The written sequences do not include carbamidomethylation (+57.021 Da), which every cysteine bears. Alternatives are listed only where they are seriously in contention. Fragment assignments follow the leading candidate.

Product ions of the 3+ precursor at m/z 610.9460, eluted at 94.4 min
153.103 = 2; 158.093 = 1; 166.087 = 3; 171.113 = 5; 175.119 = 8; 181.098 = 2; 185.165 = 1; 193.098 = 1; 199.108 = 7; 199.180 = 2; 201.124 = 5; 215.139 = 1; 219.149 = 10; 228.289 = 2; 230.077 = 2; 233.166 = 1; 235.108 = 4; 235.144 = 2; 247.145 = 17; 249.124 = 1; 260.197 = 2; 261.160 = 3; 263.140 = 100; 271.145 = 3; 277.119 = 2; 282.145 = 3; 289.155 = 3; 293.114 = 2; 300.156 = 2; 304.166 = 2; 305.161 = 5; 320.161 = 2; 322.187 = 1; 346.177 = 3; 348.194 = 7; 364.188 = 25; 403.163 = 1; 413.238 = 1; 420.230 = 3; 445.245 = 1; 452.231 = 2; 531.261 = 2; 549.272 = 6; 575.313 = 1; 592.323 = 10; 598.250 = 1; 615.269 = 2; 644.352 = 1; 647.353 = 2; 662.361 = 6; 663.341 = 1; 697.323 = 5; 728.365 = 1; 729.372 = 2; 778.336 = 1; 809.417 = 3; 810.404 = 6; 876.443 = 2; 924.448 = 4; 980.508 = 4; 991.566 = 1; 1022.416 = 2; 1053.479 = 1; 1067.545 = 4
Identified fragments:
- b4-H2O++, 235.108
- y2+, 260.197
- y3+, 420.230
- y4-H2O+, 531.261
- y4+, 549.272
- b6-NH3+, 598.250
- b6+, 615.269
- y5-H2O+, 644.352
- y5+, 662.361
- b7+, 778.336
- y6+, 809.417
- y7+, 924.448
- b9+, 1022.416
- y8+, 1053.479
Proposed peptides:
1. DKDQGAYEDFLECLK | very likely
Formula: C79H119N19O29S
Theoretical neutral mass: 1829.8142 Da
Intensity explained: 12%
Backbone bonds with an ion: 8 of 14
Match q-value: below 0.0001
Precursor neutral mass: 1829.816 Da

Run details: Species sampled: Bombyx mori. Sample conditions: material: whole animal; time: pupa, day 3 post-pupation; stage: pupa. The protease here was trypsin. The spectra come from Orbitrap Exploris 480, and fragmentation was by HCD.